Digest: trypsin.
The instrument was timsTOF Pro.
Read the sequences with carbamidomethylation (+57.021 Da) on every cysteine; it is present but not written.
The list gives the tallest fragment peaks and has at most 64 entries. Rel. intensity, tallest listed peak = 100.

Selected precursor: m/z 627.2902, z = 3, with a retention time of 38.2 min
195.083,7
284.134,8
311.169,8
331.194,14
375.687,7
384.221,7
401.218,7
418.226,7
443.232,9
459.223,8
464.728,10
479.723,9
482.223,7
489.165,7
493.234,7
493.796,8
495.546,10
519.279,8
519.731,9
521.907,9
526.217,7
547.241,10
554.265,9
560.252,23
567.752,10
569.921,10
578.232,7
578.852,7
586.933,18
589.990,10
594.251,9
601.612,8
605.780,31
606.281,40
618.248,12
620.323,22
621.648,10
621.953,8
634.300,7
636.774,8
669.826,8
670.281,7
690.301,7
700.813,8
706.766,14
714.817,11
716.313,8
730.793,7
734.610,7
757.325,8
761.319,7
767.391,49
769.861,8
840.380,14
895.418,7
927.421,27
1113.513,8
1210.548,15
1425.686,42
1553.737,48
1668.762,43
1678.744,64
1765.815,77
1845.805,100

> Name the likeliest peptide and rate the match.
NPDGASKPWCFTTSPSK - 99%

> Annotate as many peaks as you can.
| m/z | ion |
|---|---|
| 331.194 | y3 |
| 375.687 | y7-NH3++ |
| 384.221 | internal ASKP |
| 418.226 | y4 |
| 519.279 | y5 |
| 605.780 | y10++ |
| 606.281 | y10++ iso1 |
| 620.323 | y6 |
| 669.826 | y11++ |
| 767.391 | y7 |
| 927.421 | y8 |
| 1210.548 | y10 |
| 1425.686 | y12 |
| 1553.737 | y14 |
| 1668.762 | y15 |
| 1765.815 | y16 |

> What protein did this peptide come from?
Plasminogen (LOC113114833, A0A6P6QW07, Carassius auratus), residues 243 to 259; number of other genes with the same peptide: 1.

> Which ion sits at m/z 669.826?
The ion observed at m/z 669.826 is y11++. It represents the last 11 residues (KPWCFTTSPSK), charge 2+.

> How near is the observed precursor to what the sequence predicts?
Against the calculated m/z of 627.2930, the error is -4.4 ppm.

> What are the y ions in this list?
y3, y4, y5, y6, y7, y8, y10, y11, y12, y14, y15 and y16.